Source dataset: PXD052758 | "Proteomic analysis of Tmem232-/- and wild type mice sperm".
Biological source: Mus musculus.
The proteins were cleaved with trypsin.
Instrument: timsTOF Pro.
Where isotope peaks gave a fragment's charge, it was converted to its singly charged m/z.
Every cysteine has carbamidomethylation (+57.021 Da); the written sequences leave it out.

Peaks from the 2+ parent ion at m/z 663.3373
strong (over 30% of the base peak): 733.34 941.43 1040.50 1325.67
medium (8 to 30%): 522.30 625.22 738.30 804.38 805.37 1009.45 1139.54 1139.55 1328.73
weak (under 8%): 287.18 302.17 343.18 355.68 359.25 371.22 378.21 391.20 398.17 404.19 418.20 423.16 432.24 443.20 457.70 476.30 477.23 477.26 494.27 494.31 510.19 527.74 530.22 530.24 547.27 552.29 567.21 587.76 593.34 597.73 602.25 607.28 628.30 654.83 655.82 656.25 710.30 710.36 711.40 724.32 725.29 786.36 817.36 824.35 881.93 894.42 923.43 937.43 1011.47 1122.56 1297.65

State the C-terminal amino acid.
K (lysine).

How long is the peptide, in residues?
It contains 13 residues.

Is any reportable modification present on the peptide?
No, there is none to report.

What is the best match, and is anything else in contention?
SVVVHAGEDDLGK, 99%

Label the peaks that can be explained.
547.27 y5, 733.34 y7, 804.38 y8, 941.43 y9, 1040.50 y10, 1139.55 y11, 522.30 b5, 593.34 b6, 894.42 b9, 1009.45 b10, 530.24 y5-NH3, 786.36 y8-H2O, 923.43 y9-H2O, 494.31 a5, 654.83 p-NH3^2, 1325.67 p